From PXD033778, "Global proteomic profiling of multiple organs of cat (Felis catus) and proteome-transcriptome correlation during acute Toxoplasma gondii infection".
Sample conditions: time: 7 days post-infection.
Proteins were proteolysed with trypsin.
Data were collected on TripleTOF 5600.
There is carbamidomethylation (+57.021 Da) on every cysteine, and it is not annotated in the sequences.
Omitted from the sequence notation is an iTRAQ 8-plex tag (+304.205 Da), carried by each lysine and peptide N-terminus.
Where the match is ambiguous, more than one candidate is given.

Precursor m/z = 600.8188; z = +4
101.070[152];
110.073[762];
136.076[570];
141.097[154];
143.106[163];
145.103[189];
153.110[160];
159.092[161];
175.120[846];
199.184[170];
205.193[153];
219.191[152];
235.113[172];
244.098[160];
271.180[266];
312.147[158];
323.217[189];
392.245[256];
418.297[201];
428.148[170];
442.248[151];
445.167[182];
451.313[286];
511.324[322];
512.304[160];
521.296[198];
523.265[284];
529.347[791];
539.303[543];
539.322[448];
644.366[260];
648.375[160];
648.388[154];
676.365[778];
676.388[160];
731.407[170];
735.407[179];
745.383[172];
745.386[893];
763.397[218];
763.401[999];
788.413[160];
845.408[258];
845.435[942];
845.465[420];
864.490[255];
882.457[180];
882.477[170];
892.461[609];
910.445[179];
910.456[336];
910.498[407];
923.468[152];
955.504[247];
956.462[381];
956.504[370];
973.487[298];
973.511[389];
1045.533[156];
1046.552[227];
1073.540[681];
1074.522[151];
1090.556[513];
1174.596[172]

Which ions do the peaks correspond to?
m/z 175.120: y1 +R
m/z 529.347: y4 +QIL
m/z 644.366: y5 +D
m/z 731.407: y6 +S
m/z 788.413: y7 +G
m/z 845.435: y8 +G
m/z 973.511: y9 +Q
m/z 392.245: b1 +S
m/z 539.322: b2 +F
m/z 676.365: b3 +H
m/z 763.401: b4 +S
m/z 910.456: b5 +F
m/z 1073.540: b6 +Y
m/z 271.180: y2-NH3
m/z 955.504: y9-H2O
m/z 956.462: y9-NH3
m/z 521.296: b2-H2O
m/z 745.386: b4-H2O
m/z 892.461: b5-H2O
m/z 511.324: a2
m/z 648.375: a3
m/z 735.407: a4
m/z 882.477: a5
m/z 1045.533: a6
m/z 101.070: imm Q
m/z 110.073: imm H
m/z 136.076: imm Y

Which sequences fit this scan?
SFHSFYQLLQGGSDQILR (almost certain, 99%)

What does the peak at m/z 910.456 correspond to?
m/z 910.456, ion b5, the first 5 residues (SFHSF), charge 1+.

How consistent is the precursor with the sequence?
From the calculated m/z, 600.8208, an error of -3.3 ppm follows.